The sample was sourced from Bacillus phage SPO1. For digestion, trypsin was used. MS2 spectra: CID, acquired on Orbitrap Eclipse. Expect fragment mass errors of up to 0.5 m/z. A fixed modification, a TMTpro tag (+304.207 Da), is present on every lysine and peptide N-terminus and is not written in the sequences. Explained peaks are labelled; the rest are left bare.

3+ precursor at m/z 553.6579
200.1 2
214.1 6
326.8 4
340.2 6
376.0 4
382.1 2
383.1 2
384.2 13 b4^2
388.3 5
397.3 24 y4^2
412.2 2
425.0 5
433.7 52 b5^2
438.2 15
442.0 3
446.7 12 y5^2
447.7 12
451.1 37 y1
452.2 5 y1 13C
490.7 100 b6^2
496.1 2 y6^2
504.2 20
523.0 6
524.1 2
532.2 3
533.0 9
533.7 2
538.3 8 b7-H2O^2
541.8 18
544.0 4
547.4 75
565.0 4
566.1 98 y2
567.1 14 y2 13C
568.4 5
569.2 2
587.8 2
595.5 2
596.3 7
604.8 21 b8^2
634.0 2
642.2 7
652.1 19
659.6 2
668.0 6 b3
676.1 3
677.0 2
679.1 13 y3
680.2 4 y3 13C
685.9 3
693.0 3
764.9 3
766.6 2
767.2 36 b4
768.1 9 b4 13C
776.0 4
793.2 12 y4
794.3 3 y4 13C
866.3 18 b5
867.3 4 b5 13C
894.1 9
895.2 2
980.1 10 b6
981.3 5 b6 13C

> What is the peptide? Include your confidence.
EYAVVNLDK
P(correct): 0.99

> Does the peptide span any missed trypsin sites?
No.

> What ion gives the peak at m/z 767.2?
m/z 767.2 represents b4, namely the first 4 residues (EYAV), charge 1+.

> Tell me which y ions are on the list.
y1, y2, y3, y4, y5 and y6.